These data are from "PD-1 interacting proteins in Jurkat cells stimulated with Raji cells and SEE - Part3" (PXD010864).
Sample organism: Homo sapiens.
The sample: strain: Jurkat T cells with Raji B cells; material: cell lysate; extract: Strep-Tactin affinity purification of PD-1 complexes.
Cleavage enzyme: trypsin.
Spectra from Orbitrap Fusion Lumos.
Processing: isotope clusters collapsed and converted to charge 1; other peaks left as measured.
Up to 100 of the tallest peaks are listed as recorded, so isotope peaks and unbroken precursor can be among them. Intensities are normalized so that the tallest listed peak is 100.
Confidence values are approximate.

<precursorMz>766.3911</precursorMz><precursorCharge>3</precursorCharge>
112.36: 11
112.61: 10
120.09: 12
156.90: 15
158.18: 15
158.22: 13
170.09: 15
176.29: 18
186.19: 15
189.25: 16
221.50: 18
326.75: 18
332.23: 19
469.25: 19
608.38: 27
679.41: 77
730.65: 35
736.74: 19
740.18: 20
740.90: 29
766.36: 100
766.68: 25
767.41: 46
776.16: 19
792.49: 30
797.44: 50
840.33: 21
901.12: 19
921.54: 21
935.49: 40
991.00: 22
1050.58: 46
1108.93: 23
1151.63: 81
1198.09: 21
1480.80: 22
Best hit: ADLEM[+15.9949]QIESLTEELAYLK[+57.0215]K
Confidence: 70%
Next best: ADLEM[+15.9949]QIESLTEELAYLKK[+57.0215] 5%
Same sequence; the site is what is uncertain.
Assignments under the best match: 332.23: y2, 608.38: y4, 679.41: y5, 792.49: y6, 921.54: y7, 1050.58: y8, 1151.63: y9, 1480.80: y12, 740.90: y12^2, 797.44: y13^2, 991.00: y16-NH3^2